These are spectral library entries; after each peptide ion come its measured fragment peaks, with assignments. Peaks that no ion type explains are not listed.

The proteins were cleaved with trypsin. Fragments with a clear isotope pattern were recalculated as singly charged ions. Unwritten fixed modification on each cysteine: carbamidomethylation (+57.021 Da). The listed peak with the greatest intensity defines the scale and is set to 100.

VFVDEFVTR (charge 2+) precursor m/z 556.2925
102.055 9 imm(E)
120.081 99 imm(F)
175.120 14 y1
219.149 75 a2
247.144 37 b2
522.305 18 y4
651.349 42 y5
766.376 87 y6
865.442 100 y7
1012.501 49 y8
Match probability: 99%

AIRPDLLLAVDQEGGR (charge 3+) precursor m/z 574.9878
101.071 17 imm(Q)
102.055 12 imm(E)
175.119 14 y1
289.162 18 y3
418.204 13 y4
529.232 17 y5-NH3
546.260 33 y5
553.311 23 b5
644.375 16 b12-H2O²⁺
661.289 73 y6
666.395 34 b6
760.357 43 y7
779.480 100 b7
831.391 49 y8
892.560 29 b8
944.468 18 y9
963.601 35 b9
Match probability: 99%

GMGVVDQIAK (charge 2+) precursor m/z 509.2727
101.071 19 imm(Q)
104.053 10 imm(M)
129.102 100 y1-H2O
130.086 22 y1-NH3
147.113 29 y1
161.074 57 a2
189.069 36 b2
200.139 7 y2-H2O
201.123 16 y2-NH3
218.150 16 y2
246.090 34 b3
331.233 10 y3
343.161 24 internal VDQ
357.177 8 internal DQI
459.294 14 y4
574.318 34 y5
673.389 82 y6
829.479 82 y8
Match probability: 99%

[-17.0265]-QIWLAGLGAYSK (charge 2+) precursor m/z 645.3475
129.102 44 y1-H2O
130.086 34 y1-NH3
136.075 82 imm(Y)
147.113 65 y1
159.091 100 imm(W)
234.145 19 y2
397.208 13 y3
411.202 82 b3
524.284 23 b4
525.268 29 y5
695.372 77 y7
766.405 53 y8
879.498 21 y9
Match probability: 99%

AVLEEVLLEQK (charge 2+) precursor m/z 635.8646
101.071 22 imm(Q)
102.055 9 imm(E)
129.102 38 y1-H2O
130.086 24 y1-NH3
143.118 100 a2
147.113 41 y1
171.113 81 b2
258.145 15 y2-NH3
275.171 18 y2
284.196 18 b3
358.158 9 internal EEV
372.177 17 internal LEE
386.203 28 y3-H2O
404.214 14 y3
471.243 12 internal VLEE
517.299 37 y4
630.382 40 y5
729.450 28 y6
858.496 64 y7
987.529 79 y8
1100.620 56 y9
Match probability: 99%